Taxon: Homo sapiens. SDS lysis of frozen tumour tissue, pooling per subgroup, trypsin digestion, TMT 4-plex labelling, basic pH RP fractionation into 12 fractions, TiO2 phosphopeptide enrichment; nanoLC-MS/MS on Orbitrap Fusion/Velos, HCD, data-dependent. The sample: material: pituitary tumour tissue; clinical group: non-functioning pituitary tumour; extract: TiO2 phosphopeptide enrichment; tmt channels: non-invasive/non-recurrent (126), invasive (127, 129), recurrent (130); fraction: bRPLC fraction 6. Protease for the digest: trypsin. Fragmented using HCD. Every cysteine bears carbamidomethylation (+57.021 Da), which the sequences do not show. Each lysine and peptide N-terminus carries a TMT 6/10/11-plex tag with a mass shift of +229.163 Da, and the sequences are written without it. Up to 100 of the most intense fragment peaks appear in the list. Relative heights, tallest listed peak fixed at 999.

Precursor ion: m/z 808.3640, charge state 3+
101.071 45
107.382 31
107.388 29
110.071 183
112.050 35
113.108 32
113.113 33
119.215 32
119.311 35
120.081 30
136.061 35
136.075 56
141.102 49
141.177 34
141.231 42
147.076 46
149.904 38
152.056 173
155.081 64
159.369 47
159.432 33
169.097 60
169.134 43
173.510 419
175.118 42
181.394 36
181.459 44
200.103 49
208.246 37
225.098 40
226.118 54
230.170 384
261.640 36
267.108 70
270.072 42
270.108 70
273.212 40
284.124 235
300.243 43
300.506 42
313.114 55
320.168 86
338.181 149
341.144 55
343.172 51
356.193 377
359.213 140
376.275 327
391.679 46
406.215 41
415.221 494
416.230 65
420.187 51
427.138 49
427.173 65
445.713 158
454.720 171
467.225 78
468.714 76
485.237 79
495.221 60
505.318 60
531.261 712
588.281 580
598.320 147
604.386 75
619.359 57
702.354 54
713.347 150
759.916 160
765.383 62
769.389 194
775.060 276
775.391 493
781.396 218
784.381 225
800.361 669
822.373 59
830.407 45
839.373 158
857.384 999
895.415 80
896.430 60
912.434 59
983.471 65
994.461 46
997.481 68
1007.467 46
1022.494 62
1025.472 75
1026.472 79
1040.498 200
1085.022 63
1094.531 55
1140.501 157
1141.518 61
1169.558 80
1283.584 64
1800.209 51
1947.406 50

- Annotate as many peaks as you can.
  101.071 is Q immonium, 110.071 is H immonium, 141.102 is int(PA-28), 155.081 is int(GP), 169.097 is int(PA), 200.103 is int(AQ), 225.098 is int(HS), 226.118 is int(GPA), 230.170 is cleaved tag, 267.108 is int(EH), 270.108 is int(DGP), 284.124 is int(PAD), 338.181 is y3-18, 341.144 is int(DGPA), 356.193 is y3, 359.213 is b1, 416.230 is b2, 467.225 is y4-18, 485.237 is y4, 495.221 is int(DLEH), 531.261 is b3, 588.281 is b4, 598.320 is y5, 713.347 is y6, 784.381 is y7, 800.361 is b6, 839.373 is b7-18, 857.384 is b7, 895.415 is y8-17, 912.434 is y8, 983.471 is y9, 997.481 is a9, 1007.467 is b9-18, 1022.494 is y10-18, 1025.472 is b9, 1026.472 is b9 13C, 1040.498 is y10, 1140.501 is b10, 1283.584 is y13

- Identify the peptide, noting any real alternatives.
  EGDGPDGPADDGAGAQADLEHSL, 0.99

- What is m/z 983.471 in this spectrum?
  The peak at m/z 983.471 is assigned to y9, which represents the last 9 residues (AQADLEHSL), charge 1+.